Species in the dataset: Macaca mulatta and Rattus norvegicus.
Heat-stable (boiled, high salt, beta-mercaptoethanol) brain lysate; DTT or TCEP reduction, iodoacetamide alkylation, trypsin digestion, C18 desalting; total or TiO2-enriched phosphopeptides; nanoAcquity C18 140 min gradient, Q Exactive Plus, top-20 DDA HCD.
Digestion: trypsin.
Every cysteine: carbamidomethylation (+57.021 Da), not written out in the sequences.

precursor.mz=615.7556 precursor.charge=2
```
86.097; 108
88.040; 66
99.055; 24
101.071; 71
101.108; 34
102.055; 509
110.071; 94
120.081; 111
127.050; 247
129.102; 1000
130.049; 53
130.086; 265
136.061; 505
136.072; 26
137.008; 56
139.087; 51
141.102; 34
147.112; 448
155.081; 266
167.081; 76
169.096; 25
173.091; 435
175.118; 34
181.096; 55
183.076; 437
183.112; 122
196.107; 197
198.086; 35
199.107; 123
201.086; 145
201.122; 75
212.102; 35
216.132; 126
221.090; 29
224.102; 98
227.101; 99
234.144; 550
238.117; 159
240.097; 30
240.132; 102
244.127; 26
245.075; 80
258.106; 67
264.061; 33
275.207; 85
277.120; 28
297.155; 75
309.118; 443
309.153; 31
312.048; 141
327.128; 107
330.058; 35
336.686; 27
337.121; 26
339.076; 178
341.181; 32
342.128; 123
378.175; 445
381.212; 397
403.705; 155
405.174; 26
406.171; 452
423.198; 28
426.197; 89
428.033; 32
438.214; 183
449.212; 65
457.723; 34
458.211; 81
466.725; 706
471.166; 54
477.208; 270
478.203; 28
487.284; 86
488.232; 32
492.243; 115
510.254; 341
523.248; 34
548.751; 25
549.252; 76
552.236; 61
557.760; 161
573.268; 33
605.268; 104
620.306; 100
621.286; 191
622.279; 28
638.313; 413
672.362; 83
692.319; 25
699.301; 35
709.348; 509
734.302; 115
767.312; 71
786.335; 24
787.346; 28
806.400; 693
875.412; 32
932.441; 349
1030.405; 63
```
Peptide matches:
#1 EAGS[Phospho]PAQEFSK (confident, 99%)
PTMs: phosphorylation on S4
Elemental formula: C49H76N13O22P
Calculated mass: 1229.4965 Da
Error: +0.1 ppm
Protein: Proline-rich coiled-coil 2B (Prrc2b, D3ZZ51)
Protein's organism: Rattus norvegicus
Residues the ladder does not order: E1-A2
Peak assignments: y1-H2O = 129.102, y9-H3PO4²⁺ = 466.725, y7 = 806.400, y2 = 234.144, a1 = 102.055, y6 = 709.348, y1 = 147.112, b2-H2O = 183.076, a2 = 173.091, y5 = 638.313, y3 = 381.212, y9-H3PO4 = 932.441, y4 = 510.254, y1-NH3 = 130.086, y5-NH3 = 621.286, y8-H3PO4²⁺ = 438.214, y7²⁺ = 403.705, b2 = 201.086, y2-H2O = 216.132, y4-H2O = 492.243, imm. F = 120.081, b4-H3PO4 = 327.128, y5-H2O = 620.306, internal PAQE = 426.197, internal PAQ = 297.155, imm. Q = 101.071, b3 = 258.106, internal PA-CO = 141.102, imm. K = 101.108, internal PAQEF = 573.268, b3-H2O = 240.097, internal QEF = 405.174, internal PA = 169.096, y6-NH3 = 692.319